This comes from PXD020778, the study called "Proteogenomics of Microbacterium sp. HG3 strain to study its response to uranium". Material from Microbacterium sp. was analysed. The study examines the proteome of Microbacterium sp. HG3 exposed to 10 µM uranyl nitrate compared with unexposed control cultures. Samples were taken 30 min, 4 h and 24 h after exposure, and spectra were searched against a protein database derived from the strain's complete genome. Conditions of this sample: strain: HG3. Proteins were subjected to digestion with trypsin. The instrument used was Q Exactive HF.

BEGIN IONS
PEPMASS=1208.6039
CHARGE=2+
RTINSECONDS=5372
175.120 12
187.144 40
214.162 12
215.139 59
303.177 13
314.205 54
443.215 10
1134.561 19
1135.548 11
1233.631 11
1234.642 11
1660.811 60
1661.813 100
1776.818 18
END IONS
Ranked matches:
* TLVVDLDPQSDVSTGMDIQVAGR (fairly confident)
Monoisotopic mass: 2415.1952 Da
Precursor mass error: -0.8 ppm
Bonds covered: 7 of 22
Precursor neutral mass: 2415.193 Da
Residues whose order the peaks leave open: T1-L2, V4-D7, P8-D11, S13-V20, A21-G22
Peak assignments:
- y1, 175.120
- a2, 187.144
- b2, 215.139
- y3, 303.177
- b3, 314.205
- int VDLD, 443.215
- y11, 1134.561
- y12, 1233.631
- y12 M+1, 1234.642
- y16, 1660.811
- y16 M+1, 1661.813